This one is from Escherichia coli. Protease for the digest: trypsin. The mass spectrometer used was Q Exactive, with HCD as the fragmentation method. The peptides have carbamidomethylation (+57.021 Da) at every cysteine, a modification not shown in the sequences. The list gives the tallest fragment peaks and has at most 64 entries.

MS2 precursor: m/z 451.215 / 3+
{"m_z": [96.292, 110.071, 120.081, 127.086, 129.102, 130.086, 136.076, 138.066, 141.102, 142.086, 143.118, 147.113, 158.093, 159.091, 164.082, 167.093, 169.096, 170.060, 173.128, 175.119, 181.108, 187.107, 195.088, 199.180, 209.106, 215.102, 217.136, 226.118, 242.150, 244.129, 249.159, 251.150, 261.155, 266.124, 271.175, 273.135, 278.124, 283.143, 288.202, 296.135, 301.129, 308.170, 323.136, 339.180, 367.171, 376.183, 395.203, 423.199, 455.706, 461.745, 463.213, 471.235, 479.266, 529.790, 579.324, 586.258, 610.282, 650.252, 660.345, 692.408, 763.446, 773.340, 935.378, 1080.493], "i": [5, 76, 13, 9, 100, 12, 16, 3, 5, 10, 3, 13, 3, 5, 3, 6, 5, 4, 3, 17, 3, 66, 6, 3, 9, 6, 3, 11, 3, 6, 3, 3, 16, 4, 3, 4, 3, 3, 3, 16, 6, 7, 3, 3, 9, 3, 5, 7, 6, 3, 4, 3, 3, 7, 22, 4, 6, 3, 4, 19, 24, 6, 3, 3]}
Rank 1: none found
Measured neutral mass: 1350.623 Da